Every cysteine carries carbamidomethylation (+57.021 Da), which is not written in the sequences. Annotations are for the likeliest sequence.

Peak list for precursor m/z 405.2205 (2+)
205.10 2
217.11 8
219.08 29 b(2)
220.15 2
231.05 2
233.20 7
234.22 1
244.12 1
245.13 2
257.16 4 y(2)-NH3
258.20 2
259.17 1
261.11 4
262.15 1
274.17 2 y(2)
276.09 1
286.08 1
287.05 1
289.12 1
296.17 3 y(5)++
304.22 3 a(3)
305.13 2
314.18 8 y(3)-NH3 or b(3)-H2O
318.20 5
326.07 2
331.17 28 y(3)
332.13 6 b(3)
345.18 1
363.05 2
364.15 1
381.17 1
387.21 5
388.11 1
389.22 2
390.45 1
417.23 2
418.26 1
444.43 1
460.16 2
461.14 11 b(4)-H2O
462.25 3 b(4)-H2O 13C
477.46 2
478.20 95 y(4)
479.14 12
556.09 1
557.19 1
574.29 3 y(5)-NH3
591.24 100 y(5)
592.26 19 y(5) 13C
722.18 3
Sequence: SMIFGVR
Confidence in the match: 0.99
PTMs: none
Precursor mass error: -0.1 ppm
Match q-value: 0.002
From protein: D-aminopeptidase (dppA, P26902)
Protein's organism: Bacillus subtilis
Measured neutral mass: 808.426 Da
Cleavage: one end was not made by the enzyme
Order not shown by the fragments: S1-M2, V6-R7

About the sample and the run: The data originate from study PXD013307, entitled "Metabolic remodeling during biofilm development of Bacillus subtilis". Sample: Bacillus subtilis subsp. subtilis NCIB 3610 = ATCC 6051 = DSM 10. Recorded for this sample: strain: NCIB 3610; material: pellicle biofilm cells; time: 32 h. The proteins had been digested by trypsin. Method used for fragmentation: HCD. MS2 resolution: low (0.5 m/z tolerance).